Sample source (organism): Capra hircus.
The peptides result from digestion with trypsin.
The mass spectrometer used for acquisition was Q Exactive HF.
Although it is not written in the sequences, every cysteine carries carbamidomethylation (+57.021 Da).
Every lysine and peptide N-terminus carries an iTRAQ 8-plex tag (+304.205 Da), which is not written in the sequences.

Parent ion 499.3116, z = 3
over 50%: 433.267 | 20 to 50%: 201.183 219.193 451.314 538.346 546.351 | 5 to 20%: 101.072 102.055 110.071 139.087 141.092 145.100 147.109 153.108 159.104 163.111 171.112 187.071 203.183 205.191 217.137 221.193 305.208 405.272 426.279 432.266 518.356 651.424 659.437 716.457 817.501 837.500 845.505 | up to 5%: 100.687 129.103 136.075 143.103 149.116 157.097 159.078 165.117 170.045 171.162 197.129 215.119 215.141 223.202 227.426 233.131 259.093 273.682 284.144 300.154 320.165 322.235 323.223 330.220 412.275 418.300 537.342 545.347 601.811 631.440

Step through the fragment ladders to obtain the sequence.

The precursor at m/z 499.3116 with charge 3+ has a neutral mass of 1494.913 Da.

y ladder, read from the C-terminal end, beginning with water plus a proton (19.018):
y1 451.314: +432.296 = K(+304.21)
y2 538.346: +87.032 = S
y3 651.424: +113.078 = L/I
y ion 837.500: +186.076 = tentatively W, or A + D, or E + G, order unknown
Whole peptide (MH+) minus the last y ion: 658.42 = a stretch of undetermined residues

b-ion ladder, read starting at the N-terminus, from a single proton (1.007):
b1 433.267: +432.260 = Q with the terminal +304.21
b2 546.351: +113.084 = L/I
b3 659.437: +113.086 = L/I
b4 716.457: +57.020 = G
b5 845.505: +129.048 = E
From the final b ion to the whole peptide (MH+ minus water): 632.40 = a stretch of undetermined residues

Peptide: QIIGEISK | calculated mass: 1494.923 Da. Telling L from I takes more than these masses.

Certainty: probable, 95%
Interpreted peaks: Q immonium at 101.07 | E immonium at 102.06 | IG internal at 171.11 | GE internal at 187.07 | IGE internal at 300.15 | whole tag at 305.21 | a1 at 405.27 | b1 at 433.27 | y1 at 451.31 | a2 at 518.36 | y2 at 538.35 | b2 at 546.35 | a3 at 631.44 | y3 at 651.42 | b3 at 659.44 | b4 at 716.46 | a5 at 817.50 | y5 at 837.50 | b5 at 845.51